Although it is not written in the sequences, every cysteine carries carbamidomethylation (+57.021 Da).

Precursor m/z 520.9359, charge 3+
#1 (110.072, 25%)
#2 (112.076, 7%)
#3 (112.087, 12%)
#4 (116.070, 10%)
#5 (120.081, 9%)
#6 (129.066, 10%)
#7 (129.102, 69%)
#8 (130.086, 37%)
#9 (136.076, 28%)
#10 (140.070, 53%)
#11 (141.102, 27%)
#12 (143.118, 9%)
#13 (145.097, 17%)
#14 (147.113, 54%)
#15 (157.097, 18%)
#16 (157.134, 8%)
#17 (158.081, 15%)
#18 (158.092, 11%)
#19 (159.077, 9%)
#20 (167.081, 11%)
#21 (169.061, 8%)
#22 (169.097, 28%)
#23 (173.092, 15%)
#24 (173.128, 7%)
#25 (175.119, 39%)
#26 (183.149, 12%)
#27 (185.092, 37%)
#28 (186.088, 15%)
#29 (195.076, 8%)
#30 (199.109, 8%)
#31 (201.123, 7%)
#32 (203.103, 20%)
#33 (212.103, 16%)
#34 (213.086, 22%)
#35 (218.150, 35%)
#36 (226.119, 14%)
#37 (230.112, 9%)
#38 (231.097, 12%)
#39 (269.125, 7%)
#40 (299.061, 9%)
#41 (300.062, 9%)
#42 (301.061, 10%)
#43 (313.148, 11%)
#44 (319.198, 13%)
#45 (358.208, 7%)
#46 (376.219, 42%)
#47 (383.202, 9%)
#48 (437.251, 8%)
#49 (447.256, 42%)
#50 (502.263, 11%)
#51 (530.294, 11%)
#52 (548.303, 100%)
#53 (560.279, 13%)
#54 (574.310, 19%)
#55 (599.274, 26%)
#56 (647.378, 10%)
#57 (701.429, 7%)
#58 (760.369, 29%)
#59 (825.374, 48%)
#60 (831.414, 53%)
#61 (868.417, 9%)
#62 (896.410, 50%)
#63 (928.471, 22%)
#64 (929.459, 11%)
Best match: ETTERPEAVTAGTAK
ID confidence: 99%
Formula: C64H109N19O26
Bonds covered: 8 of 14
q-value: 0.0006
From protein: UDP-N-acetylglucosamine 2-epimerase (non-hydrolyzing) (Synpcc7942_0552, Q31QT5)
Location: 305-319
Organism: Synechococcus elongatus
Measured neutral mass: 1559.786 Da
Peak identities: y6 at 548.303, y1-H2O at 129.102, y1 at 147.113, b8-H2O at 896.410, b7-H2O at 825.374, y5 at 447.256, y4 at 376.219, y1-NH3 at 130.086, y2 at 218.150, b5-H2O at 599.274, b2-H2O at 213.086, a2 at 203.103, TA-CO internal at 145.097, TAG-H2O internal at 212.103, TA internal at 173.092, y3 at 319.198, b2 at 231.097, imm. R-NH3 at 112.087, y6-H2O at 530.294, AG internal at 129.066, y7 at 647.378, ERP internal at 383.202, GT internal at 159.077, TAG internal at 230.112, y4-H2O at 358.208, y2-NH3 at 201.123

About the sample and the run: The sample material stems from Synechococcus elongatus PCC 7942 = FACHB-805. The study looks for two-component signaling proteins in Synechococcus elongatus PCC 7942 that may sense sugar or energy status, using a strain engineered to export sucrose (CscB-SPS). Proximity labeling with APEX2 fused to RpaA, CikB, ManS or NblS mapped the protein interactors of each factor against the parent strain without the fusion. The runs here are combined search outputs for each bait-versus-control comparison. Recorded for this sample: strain: PCC 7942; material: cells; genotype: sucrose export strain (CscB-SPS); extract: streptavidin-enriched biotinylated proteins; comparison: NblS-APEX2 bait versus parent strain without fusion. Cleaved with trypsin. The data come from Q Exactive. Where isotope peaks gave a fragment's charge, it was converted to its singly charged m/z.